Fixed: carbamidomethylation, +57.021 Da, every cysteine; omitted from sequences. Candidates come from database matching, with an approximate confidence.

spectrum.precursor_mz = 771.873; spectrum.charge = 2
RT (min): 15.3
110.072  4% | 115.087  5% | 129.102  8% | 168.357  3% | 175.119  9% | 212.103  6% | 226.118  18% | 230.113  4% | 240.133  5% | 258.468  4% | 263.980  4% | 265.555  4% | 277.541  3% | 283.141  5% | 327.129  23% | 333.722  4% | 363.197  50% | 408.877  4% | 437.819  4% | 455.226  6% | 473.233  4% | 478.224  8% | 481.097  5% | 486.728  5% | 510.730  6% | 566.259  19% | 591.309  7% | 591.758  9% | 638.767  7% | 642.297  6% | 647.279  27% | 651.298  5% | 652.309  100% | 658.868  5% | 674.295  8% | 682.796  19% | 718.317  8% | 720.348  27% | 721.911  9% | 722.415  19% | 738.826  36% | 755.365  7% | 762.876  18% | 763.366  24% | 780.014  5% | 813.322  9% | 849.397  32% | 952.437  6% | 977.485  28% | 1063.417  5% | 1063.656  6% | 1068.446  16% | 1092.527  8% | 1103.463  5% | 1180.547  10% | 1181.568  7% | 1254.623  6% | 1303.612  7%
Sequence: (-17.03)-QKPNDKEEIDTSR
Estimated confidence: 0.99
Formula: C63H103N19O26; Theoretical neutral mass: 1541.7322 Da; Protein: Midasin (MDN1, Q9NU22); Species: Homo sapiens
Peak identities:
y1+: 175.12
int. PN: 212.10
b2+: 240.13
int. PND: 327.13
y3+: 363.20
int. KPND: 455.23
y4+: 478.22
b5+: 566.26
y5+: 591.31
y11++: 652.31
y6+: 720.35
p-H2O++: 762.88
p-NH3++: 763.37
y7+: 849.40
b8+: 952.44
y8+: 977.49
y9+: 1092.53
b10+: 1180.55
y11+: 1303.61

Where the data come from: Source species: Homo sapiens. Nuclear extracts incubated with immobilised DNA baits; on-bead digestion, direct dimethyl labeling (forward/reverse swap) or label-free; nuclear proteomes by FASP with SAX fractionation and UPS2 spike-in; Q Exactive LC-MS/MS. Recorded for this sample: method: label-free. Digested with trypsin. Which fragmentation method? HCD.